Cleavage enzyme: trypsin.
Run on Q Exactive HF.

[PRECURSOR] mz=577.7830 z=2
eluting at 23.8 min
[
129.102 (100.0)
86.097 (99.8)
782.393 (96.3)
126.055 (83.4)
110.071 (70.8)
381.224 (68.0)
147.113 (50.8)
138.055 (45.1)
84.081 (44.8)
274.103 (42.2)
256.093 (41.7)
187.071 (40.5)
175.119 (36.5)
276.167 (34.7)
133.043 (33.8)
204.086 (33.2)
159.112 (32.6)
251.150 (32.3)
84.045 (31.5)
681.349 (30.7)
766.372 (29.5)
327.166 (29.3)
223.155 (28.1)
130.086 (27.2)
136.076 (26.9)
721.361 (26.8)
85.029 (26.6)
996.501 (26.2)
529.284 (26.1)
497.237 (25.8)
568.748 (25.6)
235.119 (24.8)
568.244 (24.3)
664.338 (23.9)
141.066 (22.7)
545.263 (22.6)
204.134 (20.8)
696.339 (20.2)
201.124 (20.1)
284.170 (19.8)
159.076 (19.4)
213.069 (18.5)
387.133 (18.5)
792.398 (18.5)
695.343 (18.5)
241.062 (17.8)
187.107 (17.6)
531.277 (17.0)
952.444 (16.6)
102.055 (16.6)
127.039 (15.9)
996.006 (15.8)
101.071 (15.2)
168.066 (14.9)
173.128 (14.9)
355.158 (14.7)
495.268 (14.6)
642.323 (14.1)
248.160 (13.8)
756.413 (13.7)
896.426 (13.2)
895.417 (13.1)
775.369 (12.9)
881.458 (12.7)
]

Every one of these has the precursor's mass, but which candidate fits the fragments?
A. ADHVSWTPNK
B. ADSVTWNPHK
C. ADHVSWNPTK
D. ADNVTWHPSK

B, which is ADSVTWNPHK. Matched b and y ions per candidate: 2 for A, 9 for B, 3 for C and 2 for D.

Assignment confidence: 0.99
Peak assignments: 84.081 is Imm-K-NH3, 110.071 is Imm-H, 129.102 is y1-H2O, 130.086 is y1-NH3, 147.113 is y1, 159.076 is a2, 187.071 is b2, 256.093 is b3-H2O, 274.103 is b3, 284.170 is y2, 355.158 is b4-H2O, 381.224 is y3, 495.268 is y4, 681.349 is y5, 782.393 is y6, 881.458 is y7